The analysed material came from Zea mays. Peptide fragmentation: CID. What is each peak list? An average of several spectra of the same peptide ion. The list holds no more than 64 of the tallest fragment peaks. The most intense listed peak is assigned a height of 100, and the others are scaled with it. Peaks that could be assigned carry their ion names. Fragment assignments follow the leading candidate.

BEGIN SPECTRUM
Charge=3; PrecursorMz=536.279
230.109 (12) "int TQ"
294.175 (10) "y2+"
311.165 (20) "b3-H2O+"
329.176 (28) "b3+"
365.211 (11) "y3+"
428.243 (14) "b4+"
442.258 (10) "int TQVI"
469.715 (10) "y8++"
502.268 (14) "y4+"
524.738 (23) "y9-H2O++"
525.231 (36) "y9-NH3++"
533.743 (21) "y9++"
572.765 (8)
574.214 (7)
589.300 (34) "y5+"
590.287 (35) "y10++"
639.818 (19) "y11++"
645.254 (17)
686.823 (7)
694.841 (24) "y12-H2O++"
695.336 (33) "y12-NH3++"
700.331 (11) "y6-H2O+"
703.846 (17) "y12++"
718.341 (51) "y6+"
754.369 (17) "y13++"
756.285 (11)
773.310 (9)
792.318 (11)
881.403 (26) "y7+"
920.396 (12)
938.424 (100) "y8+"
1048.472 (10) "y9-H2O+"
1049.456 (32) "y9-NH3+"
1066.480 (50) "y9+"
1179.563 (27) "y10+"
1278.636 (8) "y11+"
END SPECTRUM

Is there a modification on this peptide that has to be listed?
No modifications to list.

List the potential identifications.
- VTQVIQGYESHAFK (confident)

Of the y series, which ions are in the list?
y2, y3, y4, y5, y6, y7, y8, y9, y10, y11, y12 and y13.

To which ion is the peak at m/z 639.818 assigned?
m/z 639.818, ion y11++, the last 11 residues (VIQGYESHAFK), charge 2+.

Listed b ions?
b3 and b4.

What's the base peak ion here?
The ion y8+ accounts for m/z 938.424: the last 8 residues (GYESHAFK), charge 1+.